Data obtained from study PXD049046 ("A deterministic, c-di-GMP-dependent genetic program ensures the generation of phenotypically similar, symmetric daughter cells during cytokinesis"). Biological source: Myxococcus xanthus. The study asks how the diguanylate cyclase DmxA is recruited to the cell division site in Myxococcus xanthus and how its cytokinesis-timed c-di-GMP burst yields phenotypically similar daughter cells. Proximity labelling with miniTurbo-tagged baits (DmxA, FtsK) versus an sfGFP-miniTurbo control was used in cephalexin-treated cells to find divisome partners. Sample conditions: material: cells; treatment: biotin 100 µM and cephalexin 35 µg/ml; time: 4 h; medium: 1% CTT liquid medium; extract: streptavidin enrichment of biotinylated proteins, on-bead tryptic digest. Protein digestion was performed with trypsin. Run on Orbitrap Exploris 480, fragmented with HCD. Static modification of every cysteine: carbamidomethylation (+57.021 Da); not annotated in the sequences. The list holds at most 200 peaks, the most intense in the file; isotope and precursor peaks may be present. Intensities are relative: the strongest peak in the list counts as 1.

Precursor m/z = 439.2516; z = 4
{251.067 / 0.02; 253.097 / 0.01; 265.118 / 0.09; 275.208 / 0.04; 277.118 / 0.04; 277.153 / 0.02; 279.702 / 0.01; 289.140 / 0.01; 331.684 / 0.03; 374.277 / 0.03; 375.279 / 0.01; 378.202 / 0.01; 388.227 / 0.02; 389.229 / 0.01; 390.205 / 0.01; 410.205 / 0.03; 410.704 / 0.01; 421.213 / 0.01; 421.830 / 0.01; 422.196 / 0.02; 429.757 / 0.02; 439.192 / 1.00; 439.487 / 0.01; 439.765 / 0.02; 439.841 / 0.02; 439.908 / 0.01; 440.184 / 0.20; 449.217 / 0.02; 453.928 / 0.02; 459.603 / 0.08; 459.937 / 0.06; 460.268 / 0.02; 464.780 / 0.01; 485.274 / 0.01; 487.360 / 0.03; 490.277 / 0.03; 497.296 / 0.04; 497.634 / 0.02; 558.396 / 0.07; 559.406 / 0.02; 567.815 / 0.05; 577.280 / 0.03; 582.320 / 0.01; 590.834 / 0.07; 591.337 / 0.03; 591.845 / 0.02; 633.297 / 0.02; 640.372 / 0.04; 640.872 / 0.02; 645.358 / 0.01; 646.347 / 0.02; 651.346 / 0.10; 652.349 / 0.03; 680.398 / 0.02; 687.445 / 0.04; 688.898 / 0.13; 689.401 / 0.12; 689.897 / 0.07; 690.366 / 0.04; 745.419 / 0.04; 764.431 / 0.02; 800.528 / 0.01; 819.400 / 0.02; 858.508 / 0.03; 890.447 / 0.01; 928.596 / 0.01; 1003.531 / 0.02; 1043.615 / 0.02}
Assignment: TYLPVHDQLEALVKK (99%)
PTMs: none
Theoretical neutral mass: 1752.9774 Da
Share of listed intensity explained: 35%
Cleavages seen: 11 of 14
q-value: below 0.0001
Precursor neutral mass: 1752.977 Da
Stretches of unproven order: T1-Y2, D7-Q8
Assigned peaks: 688.898 y12++ | 689.401 y12++ 13C | 265.118 b2 | 459.603 y12+++ | 590.834 y10++ | 689.897 y12++ 13C2 | 558.396 y5 | 459.937 y12+++ 13C | 497.296 y13+++ | 275.208 y2 | 687.445 y6 | 640.372 y11++ | 374.277 y3 | 591.337 y10++ 13C | 487.360 y4 | 497.634 y13+++ 13C | 460.268 y12+++ 13C2 | 449.217 internal PVHD | 591.845 y10++ 13C2 | 640.872 y11++ 13C | 1043.615 y9 | 277.153 internal YL | 800.528 y7 | 582.320 y10-NH3++ | 279.702 y5++ | 375.279 y3 13C | 378.202 b3